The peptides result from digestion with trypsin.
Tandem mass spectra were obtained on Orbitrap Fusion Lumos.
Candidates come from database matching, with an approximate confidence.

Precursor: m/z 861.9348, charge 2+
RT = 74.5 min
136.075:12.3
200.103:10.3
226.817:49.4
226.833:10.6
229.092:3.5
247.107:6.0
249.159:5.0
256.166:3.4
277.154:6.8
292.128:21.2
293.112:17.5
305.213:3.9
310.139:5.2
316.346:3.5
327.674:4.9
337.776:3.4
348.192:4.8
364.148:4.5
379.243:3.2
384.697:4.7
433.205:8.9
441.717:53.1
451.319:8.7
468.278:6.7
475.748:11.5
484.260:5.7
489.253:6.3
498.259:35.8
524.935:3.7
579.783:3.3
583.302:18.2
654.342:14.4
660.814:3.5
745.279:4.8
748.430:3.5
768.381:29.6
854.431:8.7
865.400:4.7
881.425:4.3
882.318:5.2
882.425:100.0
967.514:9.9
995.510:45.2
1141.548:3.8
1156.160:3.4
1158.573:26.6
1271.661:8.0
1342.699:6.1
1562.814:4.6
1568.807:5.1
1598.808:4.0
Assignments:
mz,ion
136.075,immonium Y
200.103,internal-AQ
229.092,internal-NN
249.159,internal-IY-CO
256.166,internal-LAA
277.154,internal-IY
292.128,y2-H2O
293.112,y2-NH3
305.213,whole tag
310.139,y2
348.192,internal-YLA
364.148,y3-NH3
468.278,b1
583.302,b2
654.342,b3
768.381,b4
854.431,a5
865.400,b5-NH3
882.425,b5
967.514,a6
995.510,b6
1141.548,b7-NH3
1158.573,b7
1271.661,b8
1342.699,b9
Sequence: [+304.2071]-YDANNIYLAAQY - 0.99
Mods: a TMTpro tag on the N-terminus; Chemical formula: C73[13C]7H116N16[15N]2O24; Mass error: -2.0 ppm; Backbone bonds with an ion: 10 of 11; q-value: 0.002; Neutral mass: 1721.855 Da